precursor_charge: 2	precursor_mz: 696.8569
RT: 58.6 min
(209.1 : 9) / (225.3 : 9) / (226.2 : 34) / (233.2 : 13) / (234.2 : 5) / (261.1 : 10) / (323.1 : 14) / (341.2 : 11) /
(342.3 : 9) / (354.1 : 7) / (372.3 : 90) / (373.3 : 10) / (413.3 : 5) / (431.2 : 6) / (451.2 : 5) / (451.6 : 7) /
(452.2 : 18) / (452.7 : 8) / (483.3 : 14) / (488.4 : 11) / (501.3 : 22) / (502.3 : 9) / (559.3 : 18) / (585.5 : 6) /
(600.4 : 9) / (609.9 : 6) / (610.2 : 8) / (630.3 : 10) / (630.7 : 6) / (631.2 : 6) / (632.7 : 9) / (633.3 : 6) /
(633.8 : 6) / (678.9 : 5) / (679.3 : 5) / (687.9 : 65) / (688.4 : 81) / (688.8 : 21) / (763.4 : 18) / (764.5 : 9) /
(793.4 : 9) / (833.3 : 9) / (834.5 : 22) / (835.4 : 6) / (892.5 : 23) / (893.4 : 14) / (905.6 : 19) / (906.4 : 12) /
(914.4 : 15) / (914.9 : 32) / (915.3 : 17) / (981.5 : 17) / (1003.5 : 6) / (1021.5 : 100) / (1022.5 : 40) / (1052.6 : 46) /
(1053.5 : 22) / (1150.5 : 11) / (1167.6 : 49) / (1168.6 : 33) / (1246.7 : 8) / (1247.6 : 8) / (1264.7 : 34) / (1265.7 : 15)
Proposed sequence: KPDFAAYVEPQK
Assignment confidence: 0.99
Cleavages seen: 10 of 11
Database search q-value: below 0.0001
Residues whose order the peaks leave open: P10-Q11
Peak identities:
b2-NH3+	209.1
b2+	226.2
b3-H2O+	323.1
b3+	341.2
y3+	372.3
y3+ iso1	373.3
y4-H2O+	483.3
b4+	488.4
y4+	501.3
y4+ iso1	502.3
b5+	559.3
y5+	600.4
b6+	630.3
precursor-H2O++	687.9
y6+	763.4
y6+ iso1	764.5
b7+	793.4
y7+	834.5
y7+ iso1	835.4
b8+	892.5
b8+ iso1	893.4
y8+	905.6
y8+ iso1	906.4
b9-H2O+	1003.5
b9+	1021.5
b9+ iso1	1022.5
y9+	1052.6
y9+ iso1	1053.5
y10-NH3+	1150.5
y10+	1167.6
y10+ iso1	1168.6
b11+	1246.7
y11+	1264.7
y11+ iso1	1265.7

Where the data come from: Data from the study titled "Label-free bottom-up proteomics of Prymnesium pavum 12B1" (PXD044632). This sample is of Prymnesium parvum origin. Conditions of this sample: strain: 12B1; material: lyophilized cell pellet; extract: tryptic peptides (urea/SDS lysate). Digestion of the proteins employed trypsin. Acquisition details: instrument Orbitrap Fusion, fragmentation CID. Fragment m/z values are accurate only to about 0.5.